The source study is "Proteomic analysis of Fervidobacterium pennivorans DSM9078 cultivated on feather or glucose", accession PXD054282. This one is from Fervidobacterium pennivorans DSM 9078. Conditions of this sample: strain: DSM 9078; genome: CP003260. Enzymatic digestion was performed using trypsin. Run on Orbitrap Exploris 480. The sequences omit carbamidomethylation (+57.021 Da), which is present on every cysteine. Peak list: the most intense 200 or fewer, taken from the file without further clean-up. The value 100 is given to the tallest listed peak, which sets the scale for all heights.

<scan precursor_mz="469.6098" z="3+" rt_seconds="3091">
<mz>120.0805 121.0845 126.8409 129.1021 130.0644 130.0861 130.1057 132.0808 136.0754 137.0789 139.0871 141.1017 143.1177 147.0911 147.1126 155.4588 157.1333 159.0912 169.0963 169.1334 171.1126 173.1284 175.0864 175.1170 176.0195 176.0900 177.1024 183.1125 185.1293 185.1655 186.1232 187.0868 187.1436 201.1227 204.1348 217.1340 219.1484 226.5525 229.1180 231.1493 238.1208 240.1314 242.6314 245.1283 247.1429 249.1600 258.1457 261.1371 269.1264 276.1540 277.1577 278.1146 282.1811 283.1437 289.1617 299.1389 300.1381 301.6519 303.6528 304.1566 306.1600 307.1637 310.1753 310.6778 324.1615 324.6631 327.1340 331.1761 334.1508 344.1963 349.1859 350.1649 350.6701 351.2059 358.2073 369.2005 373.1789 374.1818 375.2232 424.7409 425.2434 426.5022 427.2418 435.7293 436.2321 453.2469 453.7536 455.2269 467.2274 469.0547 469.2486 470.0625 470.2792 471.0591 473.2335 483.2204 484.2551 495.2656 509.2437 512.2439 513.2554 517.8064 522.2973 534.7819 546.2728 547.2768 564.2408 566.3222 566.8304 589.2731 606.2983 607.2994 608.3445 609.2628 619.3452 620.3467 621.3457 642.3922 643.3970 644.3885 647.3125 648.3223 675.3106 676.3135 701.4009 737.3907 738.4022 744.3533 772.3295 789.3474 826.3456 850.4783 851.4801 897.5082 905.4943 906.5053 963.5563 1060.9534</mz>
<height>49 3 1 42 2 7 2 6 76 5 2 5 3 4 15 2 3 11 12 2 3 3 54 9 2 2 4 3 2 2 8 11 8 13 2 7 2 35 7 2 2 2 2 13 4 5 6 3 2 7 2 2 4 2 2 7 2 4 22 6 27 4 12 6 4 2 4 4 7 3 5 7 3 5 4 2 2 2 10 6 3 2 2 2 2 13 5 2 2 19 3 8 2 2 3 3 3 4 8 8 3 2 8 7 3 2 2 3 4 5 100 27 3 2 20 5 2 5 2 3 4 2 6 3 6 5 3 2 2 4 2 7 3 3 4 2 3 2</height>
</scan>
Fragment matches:
* 147.11 = y1+ +K
* 358.21 = y4+ +GGP
* 495.27 = y5+ +H
* 608.34 = y6+ +I
* 737.39 = y7+ +E
* 369.20 = y7++
* 850.48 = y8+ +L
* 963.56 = y9+ +I
* 517.81 = y10++ +A
* 566.32 = y11++ +P
* 129.10 = y1-H2O+
* 130.09 = y1-NH3+
* 120.08 = imm(F)
* 121.08 = imm(F) isotope
* 130.11 = y1-H2O+ isotope
* 851.48 = y8+ isotope
Suggested sequence: KFPAILEIHGGPK (90%)
Modified residues: none | Calculated mass: 1405.8082 Da | Precursor mass error: -0.4 ppm | Explained intensity: 15% | Backbone bonds with an ion: 9 of 12 | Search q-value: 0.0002 | Species: Fervidobacterium pennivorans | Precursor neutral mass: 1405.808 Da
Looks chimeric with: GKYYYNPFVEK, 3+, precursor 469.90. Ions: b2+ 186.12, y2+ 276.15, b3+ 349.19, y3+ 375.22, y5+ 619.35, b5+ 675.31